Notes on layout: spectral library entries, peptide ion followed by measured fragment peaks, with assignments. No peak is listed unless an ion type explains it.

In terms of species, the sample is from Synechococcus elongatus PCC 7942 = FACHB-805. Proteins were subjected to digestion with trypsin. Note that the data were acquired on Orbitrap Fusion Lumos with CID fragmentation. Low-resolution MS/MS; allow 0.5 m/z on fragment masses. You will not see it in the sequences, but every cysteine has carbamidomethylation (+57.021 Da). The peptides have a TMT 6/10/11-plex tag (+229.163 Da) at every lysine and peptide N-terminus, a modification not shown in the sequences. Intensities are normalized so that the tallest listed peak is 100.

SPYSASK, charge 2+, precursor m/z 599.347
[
> 289.2 | 17 (a1)
> 317.2 | 54 (b1)
> 376.3 | 17 (y1)
> 463.3 | 22 (y2)
> 534.3 | 21 (y3)
> 577.2 | 27 (b3)
> 590.5 | 77 (precursor-H2O++)
> 621.5 | 12 (y4)
> 664.4 | 9 (b4)
> 881.5 | 100 (y6)
> 882.5 | 37 (y6 M+1)
]
Confidence: confident